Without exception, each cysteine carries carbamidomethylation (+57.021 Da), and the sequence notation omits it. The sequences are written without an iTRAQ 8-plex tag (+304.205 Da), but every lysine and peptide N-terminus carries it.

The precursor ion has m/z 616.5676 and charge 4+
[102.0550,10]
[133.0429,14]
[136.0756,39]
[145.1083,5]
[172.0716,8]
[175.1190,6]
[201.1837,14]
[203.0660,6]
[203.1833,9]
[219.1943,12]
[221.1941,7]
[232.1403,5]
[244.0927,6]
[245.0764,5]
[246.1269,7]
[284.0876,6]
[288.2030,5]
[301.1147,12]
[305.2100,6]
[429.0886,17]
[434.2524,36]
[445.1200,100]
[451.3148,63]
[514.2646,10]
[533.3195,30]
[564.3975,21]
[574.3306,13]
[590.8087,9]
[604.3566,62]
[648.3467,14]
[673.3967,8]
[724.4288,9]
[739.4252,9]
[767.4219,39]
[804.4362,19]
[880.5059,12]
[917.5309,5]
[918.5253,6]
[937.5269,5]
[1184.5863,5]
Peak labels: 102.0550 [immonium E], 133.0429 [immonium C(cam)], 136.0756 [immonium Y], 172.0716 [GN internal], 203.0660 [SD internal], 244.0927 [NE internal], 245.0764 [DE internal], 301.1147 [GNE internal], 305.2100 [whole tag], 434.2524 [b1], 451.3148 [y1], 533.3195 [b2], 564.3975 [y2], 604.3566 [b3], 724.4288 [y3], 739.4252 [a4], 767.4219 [b4], 880.5059 [b5], 937.5269 [b6]
Best candidate: EVAYLGNEVSDEECLK (0.99)
PTMs: only the fixed ones
Formula: C92[13C]14H171N25[15N]2O37S
Monoisotopic mass: 2462.2460 Da
Error: -1.9 ppm
Explained intensity: 58%
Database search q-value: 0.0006
Precursor neutral mass: 2462.241 Da

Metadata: The sample derives from Rattus rattus. Sample conditions: material: INS-1E insulinoma cells; strain: INS-1E. Peptides were produced with trypsin as the protease. Setup: LTQ Orbitrap Velos, HCD.